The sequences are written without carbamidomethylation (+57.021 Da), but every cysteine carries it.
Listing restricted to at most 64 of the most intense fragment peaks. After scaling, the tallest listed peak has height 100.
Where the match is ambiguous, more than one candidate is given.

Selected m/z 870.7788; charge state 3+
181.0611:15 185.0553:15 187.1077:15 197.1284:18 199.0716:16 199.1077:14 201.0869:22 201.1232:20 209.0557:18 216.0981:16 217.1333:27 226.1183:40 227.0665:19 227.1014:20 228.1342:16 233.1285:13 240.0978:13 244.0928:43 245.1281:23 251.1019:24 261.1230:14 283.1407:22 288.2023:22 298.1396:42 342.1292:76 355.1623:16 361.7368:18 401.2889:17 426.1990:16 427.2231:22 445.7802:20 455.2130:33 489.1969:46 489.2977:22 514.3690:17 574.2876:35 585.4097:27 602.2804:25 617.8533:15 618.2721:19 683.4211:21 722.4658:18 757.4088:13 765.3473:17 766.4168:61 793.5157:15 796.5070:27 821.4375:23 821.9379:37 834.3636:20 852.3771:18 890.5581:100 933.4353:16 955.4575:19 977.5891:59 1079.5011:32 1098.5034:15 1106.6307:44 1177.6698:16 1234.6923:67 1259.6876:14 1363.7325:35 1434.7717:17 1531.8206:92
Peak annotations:
- 288.2023: y_2 +LR
- 401.2889: y_3 +L
- 514.3690: y_4 +L
- 585.4097: y_5 +A
- 722.4658: y_6 +H
- 361.7368: y_6++
- 890.5581: y_8 +PA
- 445.7802: y_8++
- 977.5891: y_9 +S
- 489.2977: y_9++
- 1106.6307: y_10 +E
- 1177.6698: y_11 +A
- 1234.6923: y_12 +G
- 617.8533: y_12++
- 1363.7325: y_13 +E
- 1434.7717: y_14 +A
- 1531.8206: y_15 +P
- 766.4168: y_15++
- 245.1281: b_2 +FP
- 489.1969: b_4 +ED
- 602.2804: b_5 +I
- 765.3473: b_6 +Y
- 852.3771: b_7 +S
- 1079.5011: b_9 +VQ
- 757.4088: y_15-H2O++
- 821.4375: y_16-H2O++
- 821.9379: y_16-NH3++
- 834.3636: b_7-H2O
- 933.4353: b_8-H2O
- 217.1333: a_2
- 574.2876: a_5
- 187.1077: internal SV
- 199.1077: internal PE-CO
- 201.0869: internal AE
- 226.1183: internal QP
- 227.1014: internal PE
- 228.1342: internal VQ
- 251.1019: internal YS
- 298.1396: internal PAE
- 342.1292: internal PED
- 355.1623: internal PAEG
- 426.1990: internal QPAE
- 455.2130: internal PEDI
- 618.2721: internal PEDIY
Possible identities:
1. FPEDIYSVQPAEGAESPAHALLLR	very high
Modifications: none; Molecular formula: C118H180N30O37; Matched intensity: 78%; Source protein: phosphoglycerate dehydrogenase (PTTT1_LOCUS38506, A0A8J9SD13); Residues: 68-91; Precursor neutral mass: 2609.315 Da; Order not shown by the fragments: F1-P2, E3-D4, V8-Q9, P17-A18, L23-R24

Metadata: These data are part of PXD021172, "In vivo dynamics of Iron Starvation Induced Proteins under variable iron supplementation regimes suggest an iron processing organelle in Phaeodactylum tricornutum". Sample origin: Phaeodactylum tricornutum. Digest: trypsin. Acquired on Q Exactive Plus.